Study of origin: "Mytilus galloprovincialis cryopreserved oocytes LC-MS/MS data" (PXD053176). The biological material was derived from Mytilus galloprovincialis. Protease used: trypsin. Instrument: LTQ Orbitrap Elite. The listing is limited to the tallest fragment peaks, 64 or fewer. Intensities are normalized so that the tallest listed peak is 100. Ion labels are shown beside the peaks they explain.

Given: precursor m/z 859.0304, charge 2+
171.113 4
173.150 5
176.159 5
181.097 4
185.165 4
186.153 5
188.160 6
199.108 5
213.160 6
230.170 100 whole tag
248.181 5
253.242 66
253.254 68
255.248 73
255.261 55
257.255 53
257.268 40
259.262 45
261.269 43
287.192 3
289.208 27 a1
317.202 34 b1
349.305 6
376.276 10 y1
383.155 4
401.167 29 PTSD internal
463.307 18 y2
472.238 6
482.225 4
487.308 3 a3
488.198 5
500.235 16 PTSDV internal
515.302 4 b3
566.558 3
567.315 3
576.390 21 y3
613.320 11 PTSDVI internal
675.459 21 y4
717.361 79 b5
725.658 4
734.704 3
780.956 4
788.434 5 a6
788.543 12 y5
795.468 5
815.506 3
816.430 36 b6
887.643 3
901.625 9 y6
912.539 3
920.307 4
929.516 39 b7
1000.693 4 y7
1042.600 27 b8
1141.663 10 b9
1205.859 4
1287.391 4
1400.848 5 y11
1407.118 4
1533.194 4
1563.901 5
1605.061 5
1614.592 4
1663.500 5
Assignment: [TMT6plex]-SPTSDVILVLSK[TMT6plex] (confidence 0.99)
Mods: a TMT 6/10/11-plex tag on the N-terminus and a TMT 6/10/11-plex tag on K12; Precursor error: +1.4 ppm; Share of listed intensity explained: 47%; Protein: Ceramide synthetase (MGAL_10B057751, A0A8B6CFD8); Protein positions: 96-107; Species: Mytilus galloprovincialis